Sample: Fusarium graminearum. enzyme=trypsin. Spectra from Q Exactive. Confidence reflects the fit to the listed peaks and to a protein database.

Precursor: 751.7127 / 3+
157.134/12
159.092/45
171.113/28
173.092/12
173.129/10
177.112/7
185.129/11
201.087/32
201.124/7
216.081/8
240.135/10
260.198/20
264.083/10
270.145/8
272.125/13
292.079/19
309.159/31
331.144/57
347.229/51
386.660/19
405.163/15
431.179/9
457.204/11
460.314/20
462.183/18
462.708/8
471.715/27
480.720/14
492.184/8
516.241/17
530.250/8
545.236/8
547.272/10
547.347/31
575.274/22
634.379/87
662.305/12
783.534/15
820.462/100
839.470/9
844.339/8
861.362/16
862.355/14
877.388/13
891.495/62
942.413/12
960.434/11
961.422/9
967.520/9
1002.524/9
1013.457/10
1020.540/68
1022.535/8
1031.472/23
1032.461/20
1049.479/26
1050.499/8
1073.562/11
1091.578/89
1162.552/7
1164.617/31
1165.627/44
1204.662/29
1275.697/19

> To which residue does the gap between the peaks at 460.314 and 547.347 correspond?
The gap is 87.033, which matches serine (S), residue mass 87.032.

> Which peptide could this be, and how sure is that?
* AVC[+57.0215]MLSNTTAIAEAWSSLSLK	0.99

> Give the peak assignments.
mz,ion
820.462,y7
1091.578,y10
634.379,y6
1020.540,y9
891.495,y8
331.144,b3
347.229,y3
159.092,immonium W
201.087,int. AE
547.347,y5
1204.662,y11
171.113,b2
1049.479,b10
1031.472,b10-H2O
575.274,b5
1032.461,b10-NH3
460.314,y4
260.198,y2
1275.697,y12
292.079,int. C[+57.0215]M
462.183,b4
405.163,int. C[+57.0215]ML
877.388,b8
272.125,int. AEA
662.305,b6
173.092,int. TA
157.134,int. AI-CO
185.129,int. AI
1073.562,y10-H2O
960.434,b9-H2O
264.083,int. C[+57.0215]M-CO
173.129,int. LS-CO
547.272,a5
1002.524,y9-H2O
961.422,b9-NH3
201.124,int. LS
1162.552,b11

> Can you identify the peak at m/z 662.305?
m/z 662.305 is identified as b6, representing the first 6 residues (AVCMLS), charge 1+.